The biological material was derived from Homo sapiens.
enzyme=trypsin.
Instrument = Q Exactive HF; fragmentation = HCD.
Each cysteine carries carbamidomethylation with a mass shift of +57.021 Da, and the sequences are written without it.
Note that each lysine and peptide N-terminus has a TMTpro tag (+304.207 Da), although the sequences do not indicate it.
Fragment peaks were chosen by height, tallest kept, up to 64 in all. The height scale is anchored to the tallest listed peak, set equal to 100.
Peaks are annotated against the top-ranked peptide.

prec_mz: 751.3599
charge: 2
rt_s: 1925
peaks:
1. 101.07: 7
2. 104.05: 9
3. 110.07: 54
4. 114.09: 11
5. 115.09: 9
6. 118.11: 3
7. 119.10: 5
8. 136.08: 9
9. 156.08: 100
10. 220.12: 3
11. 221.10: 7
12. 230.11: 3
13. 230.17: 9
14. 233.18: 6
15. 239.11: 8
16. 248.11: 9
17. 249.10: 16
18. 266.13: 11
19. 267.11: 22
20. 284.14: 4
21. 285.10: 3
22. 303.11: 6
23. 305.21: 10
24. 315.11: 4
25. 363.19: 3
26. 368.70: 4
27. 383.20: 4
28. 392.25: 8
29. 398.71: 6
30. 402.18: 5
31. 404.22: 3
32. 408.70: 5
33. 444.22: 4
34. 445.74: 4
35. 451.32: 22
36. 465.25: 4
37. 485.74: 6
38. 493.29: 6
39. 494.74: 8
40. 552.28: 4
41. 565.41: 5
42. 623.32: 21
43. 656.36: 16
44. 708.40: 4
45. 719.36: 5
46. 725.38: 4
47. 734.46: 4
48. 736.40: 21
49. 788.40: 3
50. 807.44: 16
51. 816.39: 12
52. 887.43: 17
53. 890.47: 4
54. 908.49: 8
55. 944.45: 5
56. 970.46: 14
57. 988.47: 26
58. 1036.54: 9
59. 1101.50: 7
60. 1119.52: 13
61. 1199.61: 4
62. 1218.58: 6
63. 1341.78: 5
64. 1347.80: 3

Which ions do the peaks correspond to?
156.08  y1
284.14  y2
383.20  y3
392.25  b1
493.29  b2
656.36  b3
816.39  b4
887.43  b5
988.47  b6
1119.52  b7
1218.58  b8
266.13  y2-H2O
267.11  y2-NH3
970.46  b6-H2O
1101.50  b7-H2O
788.40  a4
101.07  Q immonium
104.05  M immonium
110.07  H immonium
136.08  Y immonium
305.21  cleaved tag

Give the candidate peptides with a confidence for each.
  STYCATMVQH (confident, 99%)